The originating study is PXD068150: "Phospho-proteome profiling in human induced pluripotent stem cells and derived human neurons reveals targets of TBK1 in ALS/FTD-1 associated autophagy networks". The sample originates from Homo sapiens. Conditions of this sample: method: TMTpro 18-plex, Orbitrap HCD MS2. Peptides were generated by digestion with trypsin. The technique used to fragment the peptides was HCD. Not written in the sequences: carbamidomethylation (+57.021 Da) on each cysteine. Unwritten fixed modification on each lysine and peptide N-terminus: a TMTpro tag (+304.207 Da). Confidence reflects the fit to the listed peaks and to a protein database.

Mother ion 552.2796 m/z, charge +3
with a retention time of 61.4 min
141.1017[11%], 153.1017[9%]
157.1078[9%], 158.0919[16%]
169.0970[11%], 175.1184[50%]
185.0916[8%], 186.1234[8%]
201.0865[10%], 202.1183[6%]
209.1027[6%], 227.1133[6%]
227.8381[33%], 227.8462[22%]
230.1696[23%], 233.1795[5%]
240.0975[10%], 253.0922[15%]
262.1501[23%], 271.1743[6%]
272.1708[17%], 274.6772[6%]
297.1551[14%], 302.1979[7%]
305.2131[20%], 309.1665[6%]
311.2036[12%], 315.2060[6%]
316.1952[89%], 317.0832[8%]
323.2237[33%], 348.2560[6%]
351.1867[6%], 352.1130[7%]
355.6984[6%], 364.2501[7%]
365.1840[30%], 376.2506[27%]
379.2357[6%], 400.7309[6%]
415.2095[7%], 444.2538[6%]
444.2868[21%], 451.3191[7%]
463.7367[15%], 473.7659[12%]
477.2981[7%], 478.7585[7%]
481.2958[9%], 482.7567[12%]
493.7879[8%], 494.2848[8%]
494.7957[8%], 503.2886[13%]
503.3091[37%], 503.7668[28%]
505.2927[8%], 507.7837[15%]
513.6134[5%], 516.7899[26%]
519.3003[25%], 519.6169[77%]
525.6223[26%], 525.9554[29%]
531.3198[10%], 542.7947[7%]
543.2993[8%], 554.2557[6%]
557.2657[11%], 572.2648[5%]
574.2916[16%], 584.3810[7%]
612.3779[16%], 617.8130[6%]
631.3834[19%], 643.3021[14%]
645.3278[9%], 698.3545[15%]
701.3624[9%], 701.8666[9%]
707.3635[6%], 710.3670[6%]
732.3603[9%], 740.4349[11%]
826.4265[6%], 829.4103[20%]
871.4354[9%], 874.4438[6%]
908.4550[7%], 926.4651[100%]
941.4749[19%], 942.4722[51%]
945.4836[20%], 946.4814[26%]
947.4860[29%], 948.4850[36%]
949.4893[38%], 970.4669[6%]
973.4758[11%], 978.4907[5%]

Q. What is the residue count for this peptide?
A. Length: 12 residues.

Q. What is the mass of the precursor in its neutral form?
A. Evaluating 3 × (m/z − 1.00728) gives 1653.817 Da.

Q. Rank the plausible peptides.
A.
#1 SRT[+79.9663]PPSAPSQSR (prob. 98%)

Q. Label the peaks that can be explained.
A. 175.12 [y1], 262.15 [y2], 574.29 [y5], 645.33 [y6], 732.36 [y7], 829.41 [y8], 415.21 [y8++], 926.47 [y9], 463.74 [y9++], 274.68 [b2++], 365.18 [b3++], 157.11 [y1-H2O], 158.09 [y1-NH3], 557.27 [y5-NH3], 908.46 [y9-H2O], 531.32 [b2-NH3], 631.38 [b3-H3PO4], 316.20 [b3-H3PO4++], 364.25 [a1], 701.36 [a3], 519.62 [parent-H3PO4+++], 305.21 [whole tag]

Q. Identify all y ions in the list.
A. y1, y2, y5, y6, y7, y8 and y9.

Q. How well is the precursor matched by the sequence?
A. From the calculated m/z, 552.2793, an error of +0.6 ppm follows.